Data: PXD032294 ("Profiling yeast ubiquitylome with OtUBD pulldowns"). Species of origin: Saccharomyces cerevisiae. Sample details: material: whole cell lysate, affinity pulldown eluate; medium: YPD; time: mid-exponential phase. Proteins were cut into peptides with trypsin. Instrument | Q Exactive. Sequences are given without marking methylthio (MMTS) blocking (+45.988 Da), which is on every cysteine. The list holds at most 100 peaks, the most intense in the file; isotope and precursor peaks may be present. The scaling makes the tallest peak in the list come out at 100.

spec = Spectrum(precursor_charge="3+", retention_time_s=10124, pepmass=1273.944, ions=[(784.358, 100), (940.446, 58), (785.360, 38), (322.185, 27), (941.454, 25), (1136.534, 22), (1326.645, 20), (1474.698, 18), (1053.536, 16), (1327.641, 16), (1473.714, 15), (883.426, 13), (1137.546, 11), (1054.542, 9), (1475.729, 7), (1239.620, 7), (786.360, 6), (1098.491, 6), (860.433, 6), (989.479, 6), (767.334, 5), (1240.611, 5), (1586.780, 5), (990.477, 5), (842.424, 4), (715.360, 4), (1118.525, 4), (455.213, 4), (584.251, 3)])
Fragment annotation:
322.19  y2
784.36  y6
883.43  y7
940.45  y8
1053.54  y9
1239.62  y10
1326.65  y11
1473.71  y12
1586.78  y13
860.43  b8
989.48  b9
1136.53  b10
1475.73  b13
767.33  y6-NH3
842.42  b8-H2O
1118.53  b10-H2O
455.21  int(PELD)
584.25  int(PELDE)
785.36  y6 iso1
786.36  y6 iso2
941.45  y8 iso1
990.48  b9 iso1
1054.54  y9 iso1
1137.55  b10 iso1
1327.64  y11 iso1
Peptide matches: {"DKVTESTVEFPELDESQGELLFSWIGVPYSDFR": 0.90}
Modifications: none
Formula: C174H255N39O58
Theoretical neutral mass: 3818.8203 Da
Explained intensity: 93%
Bond coverage: 13 of 32
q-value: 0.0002
Protein match: Uncharacterized protein YOL098C (YOL098C, Q12496)
Residues: 262-294
Stretches of unproven order: D1-V8, P11-L13, D14-L20, P28-D31, F32-R33